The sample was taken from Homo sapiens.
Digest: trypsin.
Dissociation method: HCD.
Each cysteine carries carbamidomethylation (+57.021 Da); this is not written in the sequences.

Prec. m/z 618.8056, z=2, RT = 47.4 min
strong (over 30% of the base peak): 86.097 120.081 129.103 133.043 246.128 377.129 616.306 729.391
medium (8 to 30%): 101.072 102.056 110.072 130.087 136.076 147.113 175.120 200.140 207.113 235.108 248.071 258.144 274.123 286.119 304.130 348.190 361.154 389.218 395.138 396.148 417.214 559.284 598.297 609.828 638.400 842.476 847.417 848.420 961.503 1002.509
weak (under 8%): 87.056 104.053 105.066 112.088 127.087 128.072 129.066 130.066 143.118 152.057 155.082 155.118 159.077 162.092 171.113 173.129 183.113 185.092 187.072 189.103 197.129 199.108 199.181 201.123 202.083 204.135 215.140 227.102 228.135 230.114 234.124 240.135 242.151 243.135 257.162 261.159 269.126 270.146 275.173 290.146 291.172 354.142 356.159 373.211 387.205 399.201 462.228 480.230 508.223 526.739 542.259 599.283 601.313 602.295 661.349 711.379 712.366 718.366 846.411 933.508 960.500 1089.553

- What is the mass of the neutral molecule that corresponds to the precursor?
  Evaluating 2 × (m/z − 1.00728) gives 1235.597 Da.

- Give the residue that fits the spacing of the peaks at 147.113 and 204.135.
  Taking the difference yields 57.022, in agreement with glycine (G), residue mass 57.021.

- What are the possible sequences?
  1. FSCIIGPNGSGK (secure, 99%)

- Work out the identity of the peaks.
  86.097: immonium L/I; 87.056: immonium N; 120.081: immonium F; 127.087: int GP-CO; 129.103: y(1)-H2O; 130.087: y(1)-NH3; 133.043: immonium C(cam); 143.118: int IG-CO; 147.113: y(1); 155.082: int GP; 171.113: int IG; 202.083: int GSG; 204.135: y(2); 207.113: a(2); 235.108: b(2); 246.128: int CI-CO; 248.071: int SC; 269.126: int GPN; 274.123: int CI; 348.190: y(4); 356.159: int PNGS; 361.154: int SCI; 377.129: b(3)-H2O; 387.205: int CII; 395.138: b(3); 462.228: y(5); 480.230: a(4); 508.223: b(4); 542.259: y(6)-NH3; 559.284: y(6); 598.297: y(7)-H2O; 599.283: y(7)-NH3; 616.306: y(7); 711.379: y(8)-H2O; 712.366: y(8)-NH3; 729.391: y(8); 842.476: y(9); 1002.509: y(10)

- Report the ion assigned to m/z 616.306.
  At m/z 616.306: y(7), corresponding to the last 7 residues (GPNGSGK), charge 1+.